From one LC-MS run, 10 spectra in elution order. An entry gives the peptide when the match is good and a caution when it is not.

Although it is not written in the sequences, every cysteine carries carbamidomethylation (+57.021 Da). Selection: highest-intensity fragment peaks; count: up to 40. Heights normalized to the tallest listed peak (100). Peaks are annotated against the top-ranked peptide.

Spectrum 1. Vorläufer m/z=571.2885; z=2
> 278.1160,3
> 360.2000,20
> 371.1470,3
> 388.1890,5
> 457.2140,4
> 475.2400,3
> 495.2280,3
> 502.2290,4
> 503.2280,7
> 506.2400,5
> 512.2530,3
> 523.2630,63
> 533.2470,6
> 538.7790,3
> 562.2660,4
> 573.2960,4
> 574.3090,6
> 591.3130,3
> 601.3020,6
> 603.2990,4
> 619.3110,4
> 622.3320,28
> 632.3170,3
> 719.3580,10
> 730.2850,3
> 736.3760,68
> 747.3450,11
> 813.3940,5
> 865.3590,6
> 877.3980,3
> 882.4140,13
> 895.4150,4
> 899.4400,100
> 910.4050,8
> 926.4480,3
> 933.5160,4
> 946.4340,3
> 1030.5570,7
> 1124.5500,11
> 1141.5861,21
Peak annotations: 360.2000 = y3 | 523.2630 = y4 | 622.3320 = y5 | 736.3760 = y6 | 899.4400 = y7 | 619.3110 = b5 | 506.2400 = y4-NH3 | 882.4140 = y7-NH3 | 388.1890 = b3-H2O | 502.2290 = b4-H2O | 601.3020 = b5-H2O | 591.3130 = a5 | 278.1160 = int(YN)
Call: EIYNVYGQR (99%)
Measured neutral mass: 1140.562 Da | Residues whose order the peaks leave open: E1-I2, G7-R9

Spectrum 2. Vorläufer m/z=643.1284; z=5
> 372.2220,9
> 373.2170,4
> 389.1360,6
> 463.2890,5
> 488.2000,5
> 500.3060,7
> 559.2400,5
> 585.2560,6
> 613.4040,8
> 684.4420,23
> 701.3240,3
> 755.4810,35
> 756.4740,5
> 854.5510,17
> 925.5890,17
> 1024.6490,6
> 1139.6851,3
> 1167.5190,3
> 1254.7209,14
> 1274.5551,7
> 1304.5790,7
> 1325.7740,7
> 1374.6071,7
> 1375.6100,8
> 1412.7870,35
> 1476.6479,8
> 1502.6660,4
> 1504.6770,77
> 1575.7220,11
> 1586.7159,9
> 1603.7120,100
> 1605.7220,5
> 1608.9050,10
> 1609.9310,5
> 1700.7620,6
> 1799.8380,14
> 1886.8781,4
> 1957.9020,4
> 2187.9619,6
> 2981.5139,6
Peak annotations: 372.2220 = y3 | 613.4040 = y5 | 684.4420 = y6 | 755.4810 = y7 | 854.5510 = y8 | 925.5890 = y9 | 463.2890 = y9 2+ | 1024.6490 = y10 | 1139.6851 = y11 | 1254.7209 = y12 | 1412.7870 = y14 | 1608.9050 = y16 | 2981.5139 = y29 | 1167.5190 = b11 | 1304.5790 = b12 | 1375.6100 = b13 | 1603.7120 = b15 | 1700.7620 = b16 | 1799.8380 = b17 | 1886.8781 = b18 | 1957.9020 = b19 | 2187.9619 = b21 | 1575.7220 = a15 | 585.2560 = int(PVSADD)
Call: TESQHADAQAQHAEVPVSADDVAVAAIKPQK (99%)
Protein's organism: Phytophthora nicotianae | Measured neutral mass: 3210.606 Da | Residues whose order the peaks leave open: T1-E2, S3-Q11, E14-V15, I27-K28, P29-K31

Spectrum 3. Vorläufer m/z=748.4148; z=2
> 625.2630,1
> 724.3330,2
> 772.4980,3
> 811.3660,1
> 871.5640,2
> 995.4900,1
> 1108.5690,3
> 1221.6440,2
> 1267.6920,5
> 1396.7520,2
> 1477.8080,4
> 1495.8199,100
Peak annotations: 772.4980 = y7 | 871.5640 = y8 | 1267.6920 = y12 | 1396.7520 = y13 | 625.2630 = b6 | 724.3330 = b7 | 811.3660 = b8 | 995.4900 = b10 | 1108.5690 = b11 | 1221.6440 = b12 | 1495.8199 = parent
Call: VESDGHVSLALIQK (99%)
Measured neutral mass: 1494.815 Da | Residues whose order the peaks leave open: S3-H6, L9-A10, Q13-K14

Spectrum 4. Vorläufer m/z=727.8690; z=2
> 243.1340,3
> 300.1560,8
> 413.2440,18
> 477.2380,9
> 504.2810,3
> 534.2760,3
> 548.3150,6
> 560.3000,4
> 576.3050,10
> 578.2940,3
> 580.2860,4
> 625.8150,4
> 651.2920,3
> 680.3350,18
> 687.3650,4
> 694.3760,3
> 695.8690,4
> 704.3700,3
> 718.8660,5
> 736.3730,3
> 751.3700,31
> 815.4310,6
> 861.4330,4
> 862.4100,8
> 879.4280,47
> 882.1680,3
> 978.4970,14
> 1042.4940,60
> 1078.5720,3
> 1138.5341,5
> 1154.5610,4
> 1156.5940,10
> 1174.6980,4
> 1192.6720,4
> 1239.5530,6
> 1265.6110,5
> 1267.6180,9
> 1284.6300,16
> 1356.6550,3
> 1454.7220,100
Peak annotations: 680.3350 = y6 | 751.3700 = y7 | 879.4280 = y8 | 1042.4940 = y9 | 578.2940 = y10 2+ | 1284.6300 = y11 | 300.1560 = b3 | 413.2440 = b4 | 576.3050 = b5 | 704.3700 = b6 | 815.4310 = y8-CH4SO | 861.4330 = y8-H2O | 862.4100 = y8-NH3 | 978.4970 = y9-CH4SO | 1138.5341 = y10-NH3 | 1267.6180 = y11-NH3 | 548.3150 = a5 | 695.8690 = parent-CH4SO 2+ | 718.8660 = parent-H2O 2+ | 1454.7220 = parent | 243.1340 = int(EL) | 477.2380 = int(AELY)
Call: VAELYQAM[Oxidation]ESLGK (99%)
Measured neutral mass: 1453.723 Da | Residues whose order the peaks leave open: V1-A2, M8-K13

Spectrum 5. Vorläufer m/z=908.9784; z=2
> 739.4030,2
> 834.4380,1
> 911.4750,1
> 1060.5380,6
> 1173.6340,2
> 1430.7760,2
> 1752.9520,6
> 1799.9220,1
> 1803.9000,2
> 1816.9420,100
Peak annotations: 834.4380 = y7 | 1060.5380 = y9 | 1173.6340 = y10 | 1430.7760 = y13 | 739.4030 = b8-H2O | 1816.9420 = parent
Call: VTADGVTIPEPVKM[Oxidation]DTK (90%)
Protein's organism: Phytophthora nicotianae | Measured neutral mass: 1815.942 Da | Residues whose order the peaks leave open: V1-D4, G5-T7, P9-E10, P11-K17

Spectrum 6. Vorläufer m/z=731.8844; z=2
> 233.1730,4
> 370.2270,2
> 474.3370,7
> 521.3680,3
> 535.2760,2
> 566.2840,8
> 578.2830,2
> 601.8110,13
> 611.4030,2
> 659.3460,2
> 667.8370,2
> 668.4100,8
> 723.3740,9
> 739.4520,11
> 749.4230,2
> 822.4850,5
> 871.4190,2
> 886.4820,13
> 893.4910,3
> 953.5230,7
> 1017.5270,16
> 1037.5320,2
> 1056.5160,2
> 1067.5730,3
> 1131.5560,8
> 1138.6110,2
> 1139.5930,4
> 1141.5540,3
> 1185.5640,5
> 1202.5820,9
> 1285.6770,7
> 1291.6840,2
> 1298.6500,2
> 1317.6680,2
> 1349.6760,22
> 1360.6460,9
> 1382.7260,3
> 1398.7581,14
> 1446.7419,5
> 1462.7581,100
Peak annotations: 474.3370 = y4 | 668.4100 = y6 | 739.4520 = y7 | 370.2270 = y7 2+ | 886.4820 = y8 | 1017.5270 = y9 | 1131.5560 = y10 | 566.2840 = y10 2+ | 1202.5820 = y11 | 601.8110 = y11 2+ | 1349.6760 = y12 | 822.4850 = y8-CH4SO | 953.5230 = y9-CH4SO | 1067.5730 = y10-CH4SO | 1138.6110 = y11-CH4SO | 1285.6770 = y12-CH4SO | 1185.5640 = b11-H2O | 1298.6500 = b12-H2O | 723.3740 = parent-NH3 2+ | 1462.7581 = parent
Call: LFANMM[Oxidation]AGHTLLK (98%)
Protein's organism: Phytophthora nicotianae | Measured neutral mass: 1461.754 Da | Residues whose order the peaks leave open: G8-H9, T10-K13

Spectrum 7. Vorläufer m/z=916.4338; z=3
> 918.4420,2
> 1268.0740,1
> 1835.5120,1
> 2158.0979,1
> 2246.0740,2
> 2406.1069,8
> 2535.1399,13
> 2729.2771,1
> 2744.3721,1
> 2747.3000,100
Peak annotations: 2246.0740 = y20 | 2406.1069 = y21 | 2535.1399 = y22 | 1268.0740 = y22 2+ | 2747.3000 = parent
Call: VLECSDDLTVDNSCLTGEPEPLKR (60%)
Measured neutral mass: 2746.280 Da

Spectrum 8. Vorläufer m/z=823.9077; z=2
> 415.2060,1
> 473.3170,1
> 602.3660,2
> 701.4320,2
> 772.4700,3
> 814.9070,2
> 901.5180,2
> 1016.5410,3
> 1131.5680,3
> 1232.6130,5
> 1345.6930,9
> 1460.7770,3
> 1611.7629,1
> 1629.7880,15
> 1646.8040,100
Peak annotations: 473.3170 = y4 | 602.3660 = y5 | 701.4320 = y6 | 772.4700 = y7 | 901.5180 = y8 | 1016.5410 = y9 | 1131.5680 = y10 | 1232.6130 = y11 | 1345.6930 = y12 | 814.9070 = parent-H2O 2+ | 1646.8040 = parent
Call: WDLTDDEAVELGKR (99%)
Protein's organism: Phytophthora nicotianae | Measured neutral mass: 1645.801 Da | Residues whose order the peaks leave open: W1-D2, L11-R14

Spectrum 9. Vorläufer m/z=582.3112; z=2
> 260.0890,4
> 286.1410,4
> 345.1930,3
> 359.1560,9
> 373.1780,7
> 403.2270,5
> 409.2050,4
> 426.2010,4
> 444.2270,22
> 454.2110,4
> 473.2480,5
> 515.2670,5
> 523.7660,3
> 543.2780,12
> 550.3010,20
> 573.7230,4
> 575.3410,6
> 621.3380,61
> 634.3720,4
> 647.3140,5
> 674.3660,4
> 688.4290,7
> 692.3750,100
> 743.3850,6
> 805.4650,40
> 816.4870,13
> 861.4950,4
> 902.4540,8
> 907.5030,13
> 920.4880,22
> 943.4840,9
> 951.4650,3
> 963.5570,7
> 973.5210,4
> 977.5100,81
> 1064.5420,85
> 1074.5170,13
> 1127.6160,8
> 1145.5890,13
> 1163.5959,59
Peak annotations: 403.2270 = y3 | 550.3010 = y4 | 621.3380 = y5 | 692.3750 = y6 | 805.4650 = y7 | 920.4880 = y8 | 977.5100 = y9 | 1064.5420 = y10 | 359.1560 = b4 | 543.2780 = b6 | 674.3660 = y6-H2O | 523.7660 = y10-H2O 2+ | 260.0890 = int(SGD) | 286.1410 = int(GDL)
Call: VSGDLAAFVER (99%)
Measured neutral mass: 1162.608 Da | Residues whose order the peaks leave open: V9-R11
Looks chimeric with: AEFQIIESVK (2+), giving 575.3410 = y5 | 688.4290 = y6 | 816.4870 = y7 | 963.5570 = y8

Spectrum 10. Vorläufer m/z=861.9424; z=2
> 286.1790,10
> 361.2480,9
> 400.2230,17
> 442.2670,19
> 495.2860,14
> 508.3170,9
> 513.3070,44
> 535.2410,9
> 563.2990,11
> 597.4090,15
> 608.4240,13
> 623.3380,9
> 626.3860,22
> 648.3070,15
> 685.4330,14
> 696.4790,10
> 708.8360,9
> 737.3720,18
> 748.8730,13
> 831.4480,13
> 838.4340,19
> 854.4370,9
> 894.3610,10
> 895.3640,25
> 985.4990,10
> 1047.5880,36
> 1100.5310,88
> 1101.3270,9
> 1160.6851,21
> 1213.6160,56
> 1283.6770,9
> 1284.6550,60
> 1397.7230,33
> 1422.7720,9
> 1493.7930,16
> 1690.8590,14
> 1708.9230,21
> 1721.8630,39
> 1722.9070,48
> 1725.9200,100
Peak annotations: 685.4330 = y7 | 1047.5880 = y10 | 1160.6851 = y11 | 1422.7720 = y13 | 1493.7930 = y14
Call: NDADFITNFGSPLALK (90%)
Measured neutral mass: 1721.870 Da | Residues whose order the peaks leave open: N1-D2, D4-F5, T7-F9, G10-K16

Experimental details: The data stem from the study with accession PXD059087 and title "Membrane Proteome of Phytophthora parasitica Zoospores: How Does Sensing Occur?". Sample: Phytophthora nicotianae. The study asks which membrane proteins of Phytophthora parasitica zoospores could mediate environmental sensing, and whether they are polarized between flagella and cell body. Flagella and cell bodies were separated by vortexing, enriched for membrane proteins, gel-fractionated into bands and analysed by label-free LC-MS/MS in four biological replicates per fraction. Experimental condition: material: zoospore flagella membrane fraction; time: zoospore stage; medium: V8 liquid medium, then 2% water agar for 7 days, zoospores released in water; extract: membrane-enriched (Mem-PER), SDS-PAGE gel band in-gel tryptic digest. Proteins were digested with trypsin. MS instrument: timsTOF Pro.